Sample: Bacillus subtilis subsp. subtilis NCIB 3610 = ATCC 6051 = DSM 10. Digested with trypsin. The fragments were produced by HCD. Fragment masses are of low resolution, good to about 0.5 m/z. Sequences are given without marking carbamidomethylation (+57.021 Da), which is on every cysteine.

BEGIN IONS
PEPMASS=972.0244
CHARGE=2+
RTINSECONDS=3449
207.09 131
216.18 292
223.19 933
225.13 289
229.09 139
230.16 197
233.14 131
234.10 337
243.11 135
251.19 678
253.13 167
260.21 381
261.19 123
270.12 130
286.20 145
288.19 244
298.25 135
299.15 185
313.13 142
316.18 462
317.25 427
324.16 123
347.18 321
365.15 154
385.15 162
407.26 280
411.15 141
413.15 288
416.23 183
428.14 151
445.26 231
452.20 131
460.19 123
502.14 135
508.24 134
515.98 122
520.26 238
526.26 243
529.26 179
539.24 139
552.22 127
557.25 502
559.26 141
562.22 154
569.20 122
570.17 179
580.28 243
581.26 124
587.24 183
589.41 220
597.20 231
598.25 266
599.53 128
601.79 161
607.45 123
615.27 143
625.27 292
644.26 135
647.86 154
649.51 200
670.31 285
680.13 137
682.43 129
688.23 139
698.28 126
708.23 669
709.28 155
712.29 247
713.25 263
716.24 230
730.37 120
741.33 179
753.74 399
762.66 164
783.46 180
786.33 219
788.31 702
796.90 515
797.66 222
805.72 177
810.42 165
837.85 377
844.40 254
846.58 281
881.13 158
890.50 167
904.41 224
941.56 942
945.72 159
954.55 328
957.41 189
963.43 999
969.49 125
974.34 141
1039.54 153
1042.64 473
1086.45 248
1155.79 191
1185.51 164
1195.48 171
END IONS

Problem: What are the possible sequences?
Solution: HINSQQPVGSFVELFIK
Certainty: 99%

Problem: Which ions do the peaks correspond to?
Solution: 260.21 -> y2 | 407.26 -> y3 | 520.26 -> y4 | 649.51 -> y5 | 1039.54 -> y9 | 251.19 -> b2 | 365.15 -> b3 | 452.20 -> b4 | 580.28 -> b5 | 708.23 -> b6 | 904.41 -> b8 | 1195.48 -> b11 | 233.14 -> b2-H2O | 347.18 -> b3-H2O | 562.22 -> b5-H2O | 788.31 -> b7-NH3 | 223.19 -> a2 | 552.22 -> a5 | 963.43 -> p-H2O++ | 581.26 -> b5 13C | 709.28 -> b6 13C

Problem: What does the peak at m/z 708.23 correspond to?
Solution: m/z 708.23 is identified as b6, representing the first 6 residues (HINSQQ), charge 1+.